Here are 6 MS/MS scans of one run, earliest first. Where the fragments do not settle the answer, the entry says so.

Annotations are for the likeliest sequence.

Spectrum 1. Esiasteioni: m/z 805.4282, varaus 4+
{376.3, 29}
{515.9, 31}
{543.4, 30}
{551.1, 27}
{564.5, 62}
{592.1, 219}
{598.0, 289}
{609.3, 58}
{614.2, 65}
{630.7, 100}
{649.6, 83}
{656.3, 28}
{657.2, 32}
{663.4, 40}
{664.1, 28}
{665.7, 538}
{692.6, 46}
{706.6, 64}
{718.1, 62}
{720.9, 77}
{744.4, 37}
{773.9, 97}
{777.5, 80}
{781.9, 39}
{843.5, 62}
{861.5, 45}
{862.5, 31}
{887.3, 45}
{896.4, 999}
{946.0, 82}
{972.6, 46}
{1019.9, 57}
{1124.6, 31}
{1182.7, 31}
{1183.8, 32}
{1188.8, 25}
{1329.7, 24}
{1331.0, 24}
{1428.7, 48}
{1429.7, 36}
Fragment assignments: y1 +K(+229.16) (376.3) | y8 (1182.7) | y9²⁺ +N(+0.98) (649.6) | y10²⁺ +H (718.1) | y11²⁺ +Q (781.9) | y13²⁺ +PM (896.4) | y13³⁺ (598.0) | y14²⁺ +V (946.0) | y14³⁺ (630.7) | y19²⁺ (1188.8) | b3 +(+229.16)-SLL (543.4) | b5 +SN (744.4) | b6 +V (843.5) | b7 +E (972.6) | b11 (1329.7) | b11²⁺ (665.7) | b12 +V (1428.7) | b12 iso1 (1429.7)
Top hit: (+229.16)-SLLSNVEGDNAVPMQHN(+0.98)NRPTQPLK(+229.16)
Confidence: 70%
Alternatives: (+229.16)-SLLSNVEGDNAVPMQHNN(+0.98)RPTQPLK(+229.16) 25%
These differ only in where the modification sits.

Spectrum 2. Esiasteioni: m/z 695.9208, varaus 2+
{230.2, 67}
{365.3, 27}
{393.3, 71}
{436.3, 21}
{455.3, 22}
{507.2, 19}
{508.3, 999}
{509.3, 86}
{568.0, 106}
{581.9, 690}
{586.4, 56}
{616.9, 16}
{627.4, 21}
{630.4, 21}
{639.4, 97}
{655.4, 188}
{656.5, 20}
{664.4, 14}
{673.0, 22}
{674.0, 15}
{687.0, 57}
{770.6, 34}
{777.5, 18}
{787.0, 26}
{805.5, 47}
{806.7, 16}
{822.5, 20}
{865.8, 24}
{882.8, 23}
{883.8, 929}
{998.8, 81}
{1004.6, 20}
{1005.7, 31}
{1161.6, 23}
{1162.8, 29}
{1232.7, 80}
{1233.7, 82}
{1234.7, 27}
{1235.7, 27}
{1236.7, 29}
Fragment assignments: y3 +K(+229.16)PL (586.4) | y6 +PSL (883.8) | y7 +D (998.8) | b1 +(+229.16)-Y (393.3) | b2 +D (508.3) | b5 +PSL (805.5) | b6 +K(+229.16) (1162.8) | b6²⁺ (581.9) | y6-H2O (865.8) | a1 (365.3) | prec-H2O²⁺ (687.0) | b2 iso1 (509.3)
Top hit: (+229.16)-YDPSLK(+229.16)PL
Confidence: 99%
Formula: C60[13C]8H109N11[15N]2O17; Precursor mass error: -0.2 ppm; Backbone bonds with an ion: 4 of 7; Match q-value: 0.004

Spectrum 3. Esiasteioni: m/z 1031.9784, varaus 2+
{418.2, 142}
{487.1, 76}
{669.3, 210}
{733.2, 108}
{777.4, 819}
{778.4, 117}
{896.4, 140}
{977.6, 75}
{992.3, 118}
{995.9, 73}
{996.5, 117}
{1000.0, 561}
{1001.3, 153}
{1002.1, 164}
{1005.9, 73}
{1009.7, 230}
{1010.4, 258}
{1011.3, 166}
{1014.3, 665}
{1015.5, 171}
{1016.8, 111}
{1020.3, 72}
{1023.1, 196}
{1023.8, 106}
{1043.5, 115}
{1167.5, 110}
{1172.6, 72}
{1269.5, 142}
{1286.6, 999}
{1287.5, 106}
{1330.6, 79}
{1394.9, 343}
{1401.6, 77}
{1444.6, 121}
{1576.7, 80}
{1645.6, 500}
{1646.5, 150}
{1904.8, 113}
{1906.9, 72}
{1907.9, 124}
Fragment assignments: y6 (733.2) | y7 +Y (896.4) | y8 +F (1043.5) | y9 +E (1172.6) | y10 +N (1286.6) | y11 +D (1401.6) | y13 +PF (1645.6) | b2 +(+229.16)-ST (418.2) | b5 +PFD (777.4) | b7 +NE (1020.3) | b8 +F (1167.5) | b9 +Y (1330.6) | b10 +N (1444.6) | y10-NH3 (1269.5) | a3 (487.1) | prec-H2O²⁺ (1023.1) | prec-NH3²⁺ (1023.8) | b5 iso1 (778.4) | y10 iso1 (1287.5) | y13 iso1 (1646.5)
Top hit: (+229.16)-STPFDNEFYNGLC(+57.02)NR
Confidence: 99%
Formula: C87[13C]4H132N23[15N]O29S; Precursor mass error: +0.3 ppm; Backbone bonds with an ion: 8 of 14; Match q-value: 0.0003

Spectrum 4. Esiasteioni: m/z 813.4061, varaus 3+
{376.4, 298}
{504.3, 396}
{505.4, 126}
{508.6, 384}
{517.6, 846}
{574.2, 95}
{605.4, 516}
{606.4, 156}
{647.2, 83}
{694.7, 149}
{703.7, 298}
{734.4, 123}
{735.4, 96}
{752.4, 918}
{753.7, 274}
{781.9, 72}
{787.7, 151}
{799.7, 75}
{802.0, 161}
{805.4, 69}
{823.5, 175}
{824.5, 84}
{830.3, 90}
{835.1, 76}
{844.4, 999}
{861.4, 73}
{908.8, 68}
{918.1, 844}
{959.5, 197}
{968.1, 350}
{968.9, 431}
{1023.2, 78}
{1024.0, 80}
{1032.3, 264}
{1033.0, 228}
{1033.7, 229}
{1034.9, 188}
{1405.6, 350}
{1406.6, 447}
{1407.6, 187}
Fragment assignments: y1 +K(+229.16) (376.4) | y2 +Q (504.3) | y3 +T (605.4) | y4 +F (752.4) | y5 +A (823.5) | y7 +PL (1033.7) | y7²⁺ (517.6) | y8²⁺ +L (574.2) | b12²⁺ (647.2) | b13 +L (1405.6) | b13²⁺ (703.7) | b18²⁺ (968.1) | b19²⁺ +Q (1032.3) | y4-H2O (734.4) | y5-H2O (805.4) | b16-H2O²⁺ (835.1) | b19-H2O²⁺ (1023.2) | y2 iso1 (505.4) | y3 iso1 (606.4) | y5 iso1 (824.5) | y7 iso1 (1034.9)
Top hit: GDTFSC(+57.02)MVGHEALPLAFTQK(+229.16)
Confidence: 90%
Formula: C105[13C]4H169N26[15N]O32S2; Precursor mass error: -0.3 ppm; Backbone bonds with an ion: 7 of 19; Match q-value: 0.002

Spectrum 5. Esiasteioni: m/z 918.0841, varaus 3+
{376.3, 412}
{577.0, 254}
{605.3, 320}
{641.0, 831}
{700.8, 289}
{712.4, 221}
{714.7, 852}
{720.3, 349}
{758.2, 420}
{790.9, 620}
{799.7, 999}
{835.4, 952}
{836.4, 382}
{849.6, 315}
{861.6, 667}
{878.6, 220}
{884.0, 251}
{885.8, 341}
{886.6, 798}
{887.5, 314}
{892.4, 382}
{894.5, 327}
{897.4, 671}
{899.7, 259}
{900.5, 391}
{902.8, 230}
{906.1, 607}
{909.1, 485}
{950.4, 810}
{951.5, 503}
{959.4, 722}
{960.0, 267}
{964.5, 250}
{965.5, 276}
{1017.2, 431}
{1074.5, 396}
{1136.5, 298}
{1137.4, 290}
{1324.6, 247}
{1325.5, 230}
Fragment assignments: y9 (835.4) | y10 +G (892.4) | y15 (1324.6) | y20²⁺ (878.6) | b19²⁺ (959.4) | y12-NH3 (1136.5) | b19-H2O²⁺ (950.4) | y9 iso1 (836.4) | y15 iso1 (1325.5)
Top hit: (+229.16)-GFGDGYNGYGGGPGGGNFGGSPGYGGGR(+28.03)
Confidence: 35%
Alternatives: something unlisted 65%

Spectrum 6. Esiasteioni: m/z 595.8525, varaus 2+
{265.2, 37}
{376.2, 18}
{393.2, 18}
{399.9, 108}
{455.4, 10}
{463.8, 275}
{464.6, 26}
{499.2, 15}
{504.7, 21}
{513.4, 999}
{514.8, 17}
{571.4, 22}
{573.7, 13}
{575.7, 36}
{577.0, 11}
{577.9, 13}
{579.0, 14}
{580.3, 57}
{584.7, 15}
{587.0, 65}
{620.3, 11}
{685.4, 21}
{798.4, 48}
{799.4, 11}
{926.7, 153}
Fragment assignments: y2 +VF (265.2) | y3 +Q (393.2) | b3 +(+229.16)-IVE (571.4) | b4 +N (685.4) | b5 +I (798.4) | b6 +Q (926.7) | prec-H2O²⁺ (587.0) | b5 iso1 (799.4)
Top hit: (+229.16)-IVENIQVF
Confidence: 85%
Alternatives: something unlisted 15%
Formula: C53[13C]4H92N11[15N]O15; Precursor mass error: -0.4 ppm; Backbone bonds with an ion: 4 of 7; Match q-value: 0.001

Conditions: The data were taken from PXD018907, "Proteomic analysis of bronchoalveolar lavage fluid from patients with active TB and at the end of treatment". The sample was sourced from Homo sapiens. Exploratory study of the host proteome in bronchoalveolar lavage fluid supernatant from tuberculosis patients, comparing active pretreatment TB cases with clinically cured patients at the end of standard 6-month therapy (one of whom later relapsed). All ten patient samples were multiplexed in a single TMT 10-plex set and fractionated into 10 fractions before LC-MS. The sample: material: bronchoalveolar lavage fluid supernatant; mixed groups: active TB pretreatment and end of treatment in one TMT set; extract: albumin and IgG depleted, C18 StageTip fractionated peptides; fraction: fraction 5. The protein sample was treated with trypsin for digestion. Instrument used: Orbitrap Fusion Lumos. Fragmentation used: CID. Fragment masses are of low resolution, good to about 0.5 m/z.